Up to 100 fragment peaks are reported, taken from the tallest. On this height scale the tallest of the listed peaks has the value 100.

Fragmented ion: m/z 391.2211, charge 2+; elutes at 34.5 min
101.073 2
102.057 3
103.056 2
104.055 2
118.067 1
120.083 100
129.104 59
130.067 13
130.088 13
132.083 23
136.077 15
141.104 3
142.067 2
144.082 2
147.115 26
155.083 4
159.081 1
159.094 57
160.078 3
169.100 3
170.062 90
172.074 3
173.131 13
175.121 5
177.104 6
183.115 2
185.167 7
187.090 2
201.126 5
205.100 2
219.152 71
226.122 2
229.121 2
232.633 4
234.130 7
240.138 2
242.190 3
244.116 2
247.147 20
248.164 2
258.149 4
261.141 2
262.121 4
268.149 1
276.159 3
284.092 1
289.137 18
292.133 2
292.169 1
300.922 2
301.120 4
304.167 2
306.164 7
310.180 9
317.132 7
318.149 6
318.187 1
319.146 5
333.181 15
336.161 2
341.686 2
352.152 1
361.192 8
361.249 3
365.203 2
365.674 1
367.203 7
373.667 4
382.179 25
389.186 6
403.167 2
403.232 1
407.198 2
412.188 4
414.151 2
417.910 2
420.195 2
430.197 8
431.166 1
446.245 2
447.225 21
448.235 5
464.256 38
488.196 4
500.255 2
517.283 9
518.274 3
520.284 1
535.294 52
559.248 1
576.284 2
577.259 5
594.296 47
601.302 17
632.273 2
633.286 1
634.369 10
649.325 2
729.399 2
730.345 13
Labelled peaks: y(1) +K 147.115, y(2) +Y 310.180, y(3) +G 367.203, y(4) +P 464.256, y(4)^2 232.633, y(5) +A 535.294, y(5)^2 268.149, y(6) +V 634.369, b(2) +FV 247.147, b(3) +A 318.187, y(1)-H2O 129.104, y(1)-NH3 130.088, y(2)-H2O 292.169, y(4)-H2O 446.245, y(4)-NH3 447.225, a(2) 219.152, int(APG) 226.122, int(PGY) 318.149, int(APGY) 389.186, imm(F) 120.083, imm(Y) 136.077
Top candidate: FVAPGYK, probability 99%
Chemical formula: C39H56N8O9; Bond coverage: 6 of 6; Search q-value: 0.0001

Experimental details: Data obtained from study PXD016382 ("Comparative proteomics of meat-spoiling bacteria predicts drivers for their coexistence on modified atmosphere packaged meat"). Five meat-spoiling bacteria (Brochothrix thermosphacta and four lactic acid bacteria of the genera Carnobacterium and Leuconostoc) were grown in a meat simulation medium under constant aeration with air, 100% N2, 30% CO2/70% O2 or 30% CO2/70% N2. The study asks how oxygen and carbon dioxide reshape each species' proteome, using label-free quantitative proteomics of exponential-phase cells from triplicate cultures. Recorded for this sample: material: bacterial cells; medium: meat simulation medium; time: exponential growth phase. Enzymatic digestion was performed using trypsin. Note that the data were acquired on Q Exactive HF-X with HCD fragmentation.